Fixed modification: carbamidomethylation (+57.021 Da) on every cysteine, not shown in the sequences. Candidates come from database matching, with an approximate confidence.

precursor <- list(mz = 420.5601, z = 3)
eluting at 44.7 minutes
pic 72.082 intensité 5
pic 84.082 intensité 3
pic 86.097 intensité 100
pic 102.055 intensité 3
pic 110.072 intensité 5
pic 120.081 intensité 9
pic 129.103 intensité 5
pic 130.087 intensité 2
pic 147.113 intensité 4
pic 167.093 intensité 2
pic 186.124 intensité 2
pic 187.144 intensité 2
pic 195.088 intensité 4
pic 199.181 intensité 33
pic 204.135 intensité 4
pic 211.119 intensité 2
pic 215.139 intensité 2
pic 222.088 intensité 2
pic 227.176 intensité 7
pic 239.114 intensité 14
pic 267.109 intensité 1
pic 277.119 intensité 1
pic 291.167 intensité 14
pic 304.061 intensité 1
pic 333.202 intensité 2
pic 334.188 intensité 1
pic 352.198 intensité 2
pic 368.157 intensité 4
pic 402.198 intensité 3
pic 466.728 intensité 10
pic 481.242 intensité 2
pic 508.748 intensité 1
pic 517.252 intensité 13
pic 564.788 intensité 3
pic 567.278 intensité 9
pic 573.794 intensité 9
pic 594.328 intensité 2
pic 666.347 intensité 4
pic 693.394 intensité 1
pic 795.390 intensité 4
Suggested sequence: LLTHEVFESGK, probability 99%
Modified residues: none | Molecular formula: C57H90N14O18 | Calculated monoisotopic mass: 1258.6558 Da | Explained intensity: 96% | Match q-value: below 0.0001
Fragment assignments:
| m/z | ion |
|---|---|
| 86.097 | immonium L/I |
| 199.181 | a2 |
| 239.114 | int TH |
| 291.167 | y3 |
| 517.252 | y9^2 |
| 466.728 | y8^2 |
| 120.081 | immonium F |
| 573.794 | y10^2 |
| 567.278 | y5 |
| 227.176 | b2 |
| 72.082 | immonium V |
| 129.103 | y1-H2O |
| 110.072 | immonium H |
| 368.157 | int THE |
| 204.135 | y2 |
| 147.113 | y1 |
| 795.390 | y7 |
| 666.347 | y6 |
| 402.198 | y4-H2O |
| 102.055 | immonium E |
| 84.082 | immonium K-NH3 |
| 564.788 | y10-H2O^2 |
| 187.144 | int LT-CO |
| 352.198 | int LTH |
| 211.119 | int TH-CO |
| 594.328 | b5 |
| 481.242 | int LTHE |
| 186.124 | y2-H2O |
| 215.139 | int LT |
| 130.087 | y1-NH3 |
| 693.394 | b6 |
| 277.119 | int FE |
| 267.109 | int HE |
| 334.188 | int LTH-H2O |

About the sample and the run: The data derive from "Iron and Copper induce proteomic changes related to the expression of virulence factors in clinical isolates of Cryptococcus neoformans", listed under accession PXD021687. The sample was obtained from Cryptococcus neoformans VNI. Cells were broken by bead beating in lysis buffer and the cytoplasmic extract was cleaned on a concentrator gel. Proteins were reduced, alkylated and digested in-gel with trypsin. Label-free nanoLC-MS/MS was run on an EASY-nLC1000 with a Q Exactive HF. Sample details: strain: clinical isolate 2807 (VNI); material: cytoplasmic protein extract of yeast cells; medium: minimal medium. The protease used was trypsin. Instrument = Q Exactive HF.